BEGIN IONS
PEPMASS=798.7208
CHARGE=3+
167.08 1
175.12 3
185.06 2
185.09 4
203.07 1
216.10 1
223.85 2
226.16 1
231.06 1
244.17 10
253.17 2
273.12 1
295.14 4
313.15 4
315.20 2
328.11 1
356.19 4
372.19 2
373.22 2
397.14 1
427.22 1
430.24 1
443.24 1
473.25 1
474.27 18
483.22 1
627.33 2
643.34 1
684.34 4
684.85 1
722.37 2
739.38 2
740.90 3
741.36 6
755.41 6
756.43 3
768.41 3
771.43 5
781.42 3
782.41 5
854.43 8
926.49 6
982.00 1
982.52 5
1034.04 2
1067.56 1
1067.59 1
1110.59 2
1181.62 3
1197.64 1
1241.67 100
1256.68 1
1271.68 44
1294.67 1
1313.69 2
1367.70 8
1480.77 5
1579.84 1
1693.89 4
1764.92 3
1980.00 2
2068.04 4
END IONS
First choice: DDPSQSANVLGEAQKLND[Dehydrated]SQAPK [60%]; or DDPSQSANVLGEAQKLNDS[Dehydrated]QAPK [30%]
From protein: Immunoglobulin G-binding protein A (spa, P38507)
Position in protein: 70-92
Taxon: Staphylococcus aureus
Fragment assignments, taking the likeliest candidate: 244.17: y2, 854.43: y8, 1367.70: y13, 926.49: y18^2, 741.36: y7, 1480.77: y14, 982.52: y9, 295.14: internal-PSQ-H2O, 313.15: internal-PSQ, 684.34: y13^2, 1693.89: y16, 781.42: y15-H2O^2, 1181.62: y11, 740.90: y14^2, 1764.92: y17, 1110.59: y10, 1034.04: y20^2, 315.20: y3, 1980.00: y19, 372.19: internal-SANV, 226.16: y2-H2O, 203.07: a2, 982.00: y19-NH3^2, 231.06: b2, 273.12: internal-SAN, 1579.84: y15, 397.14: b4-H2O, 328.11: b3

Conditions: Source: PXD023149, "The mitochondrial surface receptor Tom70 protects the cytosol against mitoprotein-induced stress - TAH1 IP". Species: Saccharomyces cerevisiae. Sample details: material: cell lysate; extract: GFP-Trap immunoprecipitate. Proteolysis: trypsin. What were the spectra measured on? Q Exactive HF. Processing: isotope clusters collapsed and converted to charge 1; other peaks left as measured.